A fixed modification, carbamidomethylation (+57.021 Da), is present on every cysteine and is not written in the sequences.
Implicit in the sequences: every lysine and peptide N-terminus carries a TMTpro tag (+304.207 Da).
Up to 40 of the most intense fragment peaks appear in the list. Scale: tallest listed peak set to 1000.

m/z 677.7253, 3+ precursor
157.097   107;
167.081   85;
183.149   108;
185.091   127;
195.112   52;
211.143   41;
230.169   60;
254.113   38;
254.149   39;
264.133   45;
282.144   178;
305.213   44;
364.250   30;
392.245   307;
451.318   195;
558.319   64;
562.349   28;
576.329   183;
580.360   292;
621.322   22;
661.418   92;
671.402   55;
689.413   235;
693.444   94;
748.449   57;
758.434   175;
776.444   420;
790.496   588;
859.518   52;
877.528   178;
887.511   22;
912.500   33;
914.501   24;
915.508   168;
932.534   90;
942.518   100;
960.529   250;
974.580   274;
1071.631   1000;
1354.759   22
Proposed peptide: SPSLSPSPPSPIEK
Confidence: 99%
Alternatives: none
Mods: only the fixed ones
Error: -0.2 ppm
Share of listed intensity explained: 93%
Bond coverage: 11 of 13
From protein: Microtubule-associated protein 1B (Map1b, P15205)
Taxon: Rattus norvegicus
Neutral mass: 2030.154 Da
Explained peaks: int(PS-CO) at 157.097 | int(PS-H2O) at 167.081 | int(PI-CO) at 183.149 | int(PS) at 185.091 | int(PP) at 195.112 | int(PI) at 211.143 | int(PSP-H2O) at 264.133 | int(PSP) at 282.144 | intact tag at 305.213 | a(1) at 364.250 | b(1) at 392.245 | y(1) at 451.318 | b(3)-H2O at 558.319 | y(2)-H2O at 562.349 | b(3) at 576.329 | y(2) at 580.360 | int(PPSPIE) at 621.322 | a(4) at 661.418 | b(4)-H2O at 671.402 | b(4) at 689.413 | y(3) at 693.444 | a(5) at 748.449 | b(5)-H2O at 758.434 | b(5) at 776.444 | y(4) at 790.496 | y(5)-H2O at 859.518 | y(5) at 877.528 | a(7) at 932.534 | b(7)-H2O at 942.518 | b(7) at 960.529 | y(6) at 974.580 | y(7) at 1071.631

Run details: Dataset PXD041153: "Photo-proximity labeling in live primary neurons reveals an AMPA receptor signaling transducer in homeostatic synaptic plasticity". Sample species: Rattus norvegicus. Sample conditions: material: primary neurons. Protease: trypsin. The instrument in this experiment was Orbitrap Exploris 480. Fragment m/z values are singly charged equivalents where a charge could be assigned, and as recorded otherwise.